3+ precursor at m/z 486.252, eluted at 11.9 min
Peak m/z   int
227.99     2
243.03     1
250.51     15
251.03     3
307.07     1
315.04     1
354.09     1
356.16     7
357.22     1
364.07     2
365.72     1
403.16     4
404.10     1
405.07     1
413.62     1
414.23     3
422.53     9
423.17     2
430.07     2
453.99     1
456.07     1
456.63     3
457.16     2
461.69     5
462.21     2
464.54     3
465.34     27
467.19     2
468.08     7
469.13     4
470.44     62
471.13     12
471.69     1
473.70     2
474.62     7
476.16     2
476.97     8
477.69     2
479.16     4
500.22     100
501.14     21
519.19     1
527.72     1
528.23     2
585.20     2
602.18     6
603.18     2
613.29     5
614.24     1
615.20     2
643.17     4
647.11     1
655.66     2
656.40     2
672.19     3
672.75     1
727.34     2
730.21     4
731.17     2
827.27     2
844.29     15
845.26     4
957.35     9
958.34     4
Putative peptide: INKGDDSNIPGAQK - 0.99
Modifications: none
Formula: C60H101N19O23
Explained intensity: 77%
Bond coverage: 8 of 13
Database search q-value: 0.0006
Measured neutral mass: 1455.734 Da
Peak labels: y5++ at 250.51; b3 at 356.16; b3 isotope at 357.22; y4 at 403.16; y4 isotope at 404.10; b8++ at 422.53; y9++ at 465.34; b9-H2O++ at 470.44; b9-NH3++ at 471.13; b9++ at 479.16; y5 at 500.22; y5 isotope at 501.14; b5 at 528.23; y6 at 613.29; y6 isotope at 614.24; b6 at 643.17; y13++ at 672.19; b7 at 730.21; b7 isotope at 731.17; b8-NH3 at 827.27; b8 at 844.29; b8 isotope at 845.26; b9 at 957.35; b9 isotope at 958.34

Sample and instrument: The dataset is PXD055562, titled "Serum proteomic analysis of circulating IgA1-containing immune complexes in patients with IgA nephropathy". The study asks which serum proteins travel with IgA1 in circulating immune complexes in IgA nephropathy. Serum IgA1 from patients and healthy controls was purified and separated by size exclusion chromatography into three molecular forms: immune complexes, polymeric IgA1 and monomeric IgA1. Each form was proteolytically digested and its proteome profiled by LC-MS. Conditions of this sample: organism: Homo sapiens; material: blood serum; extract: polymeric IgA1 fraction. Proteolytic enzyme: trypsin. The instrument used was LTQ Orbitrap Velos. Fragment masses are of low resolution, good to about 0.5 m/z.